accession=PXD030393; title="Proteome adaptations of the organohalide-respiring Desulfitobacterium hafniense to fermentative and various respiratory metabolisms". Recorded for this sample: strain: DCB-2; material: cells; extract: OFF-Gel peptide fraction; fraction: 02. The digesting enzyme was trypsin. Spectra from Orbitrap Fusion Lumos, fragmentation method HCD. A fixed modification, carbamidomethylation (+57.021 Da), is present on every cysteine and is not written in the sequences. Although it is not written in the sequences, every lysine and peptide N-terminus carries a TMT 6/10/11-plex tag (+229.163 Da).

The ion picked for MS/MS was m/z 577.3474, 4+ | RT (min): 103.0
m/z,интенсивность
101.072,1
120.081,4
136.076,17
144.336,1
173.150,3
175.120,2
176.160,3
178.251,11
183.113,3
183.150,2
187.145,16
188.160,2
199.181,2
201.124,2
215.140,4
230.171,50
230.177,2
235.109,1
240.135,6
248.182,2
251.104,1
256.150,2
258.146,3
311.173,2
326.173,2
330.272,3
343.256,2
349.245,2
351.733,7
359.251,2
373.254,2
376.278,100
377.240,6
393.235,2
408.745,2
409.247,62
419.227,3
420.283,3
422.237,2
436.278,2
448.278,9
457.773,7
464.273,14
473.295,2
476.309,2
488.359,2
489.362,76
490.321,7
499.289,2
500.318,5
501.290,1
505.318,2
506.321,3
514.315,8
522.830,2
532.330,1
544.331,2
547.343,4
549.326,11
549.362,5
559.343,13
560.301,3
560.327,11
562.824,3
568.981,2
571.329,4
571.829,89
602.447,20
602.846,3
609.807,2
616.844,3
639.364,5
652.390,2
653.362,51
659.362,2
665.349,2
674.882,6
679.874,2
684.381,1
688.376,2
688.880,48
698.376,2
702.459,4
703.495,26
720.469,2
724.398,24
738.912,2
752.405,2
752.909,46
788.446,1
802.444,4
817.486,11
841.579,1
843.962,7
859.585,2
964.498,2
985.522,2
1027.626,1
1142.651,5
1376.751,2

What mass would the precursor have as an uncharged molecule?
Computed: 2305.360 Da. Method: (m/z − 1.00728) × 4.

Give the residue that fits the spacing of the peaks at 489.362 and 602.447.
Difference 113.085, in line with leucine or isoleucine (L/I) (residue mass 113.084).

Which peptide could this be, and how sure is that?
KDDPIDYAAGVTLLK (very strong)

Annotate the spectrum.
y1 376.278; b6(2+) 571.829; y2 489.362; b3(2+) 409.247; b7(2+) 653.362; intact tag 230.171; b8(2+) 688.880; b10(2+) 752.909; y4 703.495; b9(2+) 724.398; y3 602.447; imm Y 136.076; internal TL-28 187.145; b3 817.486; b5(2+) 514.315; b2(2+) 351.733; b12-18(2+) 843.962; b4(2+) 457.773; internal GVT-18 240.135; b6 1142.651; internal TL 215.140; b11(2+) 802.444; b2 702.459; internal GVT 258.146; internal VT-18 183.113; b6-18(2+) 562.824; b8-18(2+) 679.874; internal VT 201.124; y1-17 359.251; internal DPI 326.173; y6 859.585; b8 1376.751; b5 1027.626; internal YA 235.109; y6-18 841.579

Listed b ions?
b2, b3, b4, b5, b6, b7, b8, b9, b10 and b11.

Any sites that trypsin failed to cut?
No cut occurred after K1, so the count is 1.

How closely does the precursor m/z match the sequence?
Against the calculated m/z of 577.3448, the error is +4.5 ppm.